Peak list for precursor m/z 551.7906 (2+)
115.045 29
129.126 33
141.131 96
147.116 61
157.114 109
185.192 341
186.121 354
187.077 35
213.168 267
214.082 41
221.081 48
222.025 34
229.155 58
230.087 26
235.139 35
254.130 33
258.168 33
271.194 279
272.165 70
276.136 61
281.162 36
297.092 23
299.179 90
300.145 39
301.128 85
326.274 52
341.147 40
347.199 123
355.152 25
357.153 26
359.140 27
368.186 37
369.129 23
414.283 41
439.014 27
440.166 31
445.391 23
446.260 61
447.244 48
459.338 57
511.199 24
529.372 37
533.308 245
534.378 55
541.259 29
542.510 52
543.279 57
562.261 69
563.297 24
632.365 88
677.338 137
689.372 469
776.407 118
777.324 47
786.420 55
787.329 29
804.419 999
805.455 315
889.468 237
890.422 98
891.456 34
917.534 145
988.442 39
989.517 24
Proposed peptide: GGAIDGVSVAEK, secure, 99%
PTMs: none
Calculated mass: 1101.5666 Da
Precursor mass error: +0.0 ppm
Share of listed intensity explained: 38%
Cleavages seen: 8 of 11
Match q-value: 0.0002
From protein: Cys-tRNA(Pro)/Cys-tRNA(Cys) deacylase (Ccel_0622, B8I779)
Precursor neutral mass: 1101.567 Da
Residues the ladder does not order: G1-A3, A10-E11
Labelled peaks:
- 147.116: y(1)
- 281.162: b(4)-H2O
- 299.179: b(4)
- 347.199: y(3)
- 446.260: y(4)
- 533.308: y(5)
- 543.279: precursor-NH3(2+)
- 632.365: y(6)
- 689.372: y(7)
- 786.420: y(8)-H2O
- 804.419: y(8)
- 917.534: y(9)

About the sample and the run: Sample details: organism: Ruminiclostridium cellulolyticum + Desulfovibrio vulgaris + Methanospirillum hungatei + Methanosaeta concilii; strain: H10 + Hildenborough + JF-1 + GP6; material: cells (quad-culture cell pellet); medium: modified VM medium with 10 g/L cellulose. Proteolysis: trypsin. The peptide ions were fragmented by HCD; the mass spectrometer was LTQ Orbitrap Elite.